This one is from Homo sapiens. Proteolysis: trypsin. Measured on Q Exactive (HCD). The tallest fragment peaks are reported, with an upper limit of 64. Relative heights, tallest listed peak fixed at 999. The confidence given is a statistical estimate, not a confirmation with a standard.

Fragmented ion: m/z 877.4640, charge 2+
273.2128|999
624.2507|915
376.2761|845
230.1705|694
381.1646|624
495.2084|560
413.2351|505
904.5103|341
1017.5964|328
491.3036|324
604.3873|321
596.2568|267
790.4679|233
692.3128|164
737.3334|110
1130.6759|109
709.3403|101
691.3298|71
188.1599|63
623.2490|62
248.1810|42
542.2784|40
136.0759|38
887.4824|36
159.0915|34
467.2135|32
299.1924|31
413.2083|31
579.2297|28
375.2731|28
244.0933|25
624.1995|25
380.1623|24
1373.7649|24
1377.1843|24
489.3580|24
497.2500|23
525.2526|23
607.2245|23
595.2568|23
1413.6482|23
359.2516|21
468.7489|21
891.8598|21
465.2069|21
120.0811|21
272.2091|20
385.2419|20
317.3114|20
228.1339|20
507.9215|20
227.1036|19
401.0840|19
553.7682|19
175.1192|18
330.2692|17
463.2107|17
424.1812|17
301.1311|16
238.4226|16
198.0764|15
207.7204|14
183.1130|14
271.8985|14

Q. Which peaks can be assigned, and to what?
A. [(376.2761, "y1"), (491.3036, "y2"), (604.3873, "y3"), (790.4679, "y4"), (904.5103, "y5"), (1017.5964, "y6"), (1130.6759, "y7"), (1373.7649, "y9"), (381.1646, "b1"), (495.2084, "b2"), (624.2507, "b3"), (737.3334, "b4"), (359.2516, "y1-NH3"), (887.4824, "y5-NH3"), (607.2245, "b3-NH3"), (467.2135, "a2"), (596.2568, "a3"), (709.3403, "a4"), (228.1339, "int(IN)"), (244.0933, "int(NE)"), (301.1311, "int(NW)"), (159.0915, "W immonium"), (230.1705, "tag ion")]

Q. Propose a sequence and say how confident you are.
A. [TMT6plex]-C[Trioxidation]NEIINWLDK[TMT6plex] - high

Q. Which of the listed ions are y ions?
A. y1, y2, y3, y4, y5, y6, y7 and y9.

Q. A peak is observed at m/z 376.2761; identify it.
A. m/z 376.2761 is due to y1, that is, the last residue (K), charge 1+.